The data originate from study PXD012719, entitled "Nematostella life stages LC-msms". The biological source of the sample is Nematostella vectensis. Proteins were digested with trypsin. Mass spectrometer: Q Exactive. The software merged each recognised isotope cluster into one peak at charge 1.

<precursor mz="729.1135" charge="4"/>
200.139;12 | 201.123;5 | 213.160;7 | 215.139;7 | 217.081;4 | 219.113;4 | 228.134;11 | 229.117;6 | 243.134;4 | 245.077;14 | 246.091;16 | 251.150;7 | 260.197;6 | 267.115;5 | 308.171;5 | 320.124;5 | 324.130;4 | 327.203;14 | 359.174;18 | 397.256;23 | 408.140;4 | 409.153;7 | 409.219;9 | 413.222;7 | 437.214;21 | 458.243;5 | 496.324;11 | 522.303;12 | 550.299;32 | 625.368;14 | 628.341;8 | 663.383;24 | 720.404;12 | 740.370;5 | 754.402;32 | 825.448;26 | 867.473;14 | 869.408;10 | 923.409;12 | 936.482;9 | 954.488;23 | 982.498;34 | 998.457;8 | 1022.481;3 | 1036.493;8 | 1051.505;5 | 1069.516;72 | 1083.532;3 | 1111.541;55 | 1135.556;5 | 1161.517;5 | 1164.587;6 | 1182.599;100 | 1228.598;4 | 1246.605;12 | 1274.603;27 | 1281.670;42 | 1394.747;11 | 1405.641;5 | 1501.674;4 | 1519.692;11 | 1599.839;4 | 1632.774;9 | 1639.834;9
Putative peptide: IEGHIIGFDEYMNLVLDEAEEVHLK
How sure: secure, 99%
Also possible: nothing close
Mass error: -0.6 ppm
Cleavages seen: 20 of 24
Taxon: Nematostella vectensis
Interpreted peaks:
internal NL-CO: 200.139
internal LD-CO: 201.123
internal LV: 213.160
a2: 215.139
internal DE-CO: 217.081
b4(2+): 219.113
internal NL: 228.134
internal LD: 229.117
b2: 243.134
internal DE: 245.077
internal MN: 246.091
internal HI: 251.150
y2: 260.197
internal GHI: 308.171
internal GFD: 320.124
internal EGH: 324.130
internal NLV: 327.203
internal MNL: 359.174
y3: 397.256
internal DEY: 408.140
internal YMN: 409.153
a4: 409.219
y7(2+): 413.222
b4: 437.214
internal MNLV: 458.243
y4: 496.324
a5: 522.303
b5: 550.299
y5: 625.368
b6: 663.383
b7: 720.404
y7: 825.448
b8: 867.473
y8-H2O: 936.482
y8: 954.488
b9: 982.498
b18-NH3(2+): 1036.493
y9-H2O: 1051.505
y9: 1069.516
b10: 1111.541
y10-H2O: 1164.587
y10: 1182.599
a11: 1246.605
b11: 1274.603
y11: 1281.670
y12: 1394.747
b12: 1405.641
b13-H2O: 1501.674
b13: 1519.692
b14: 1632.774
y14: 1639.834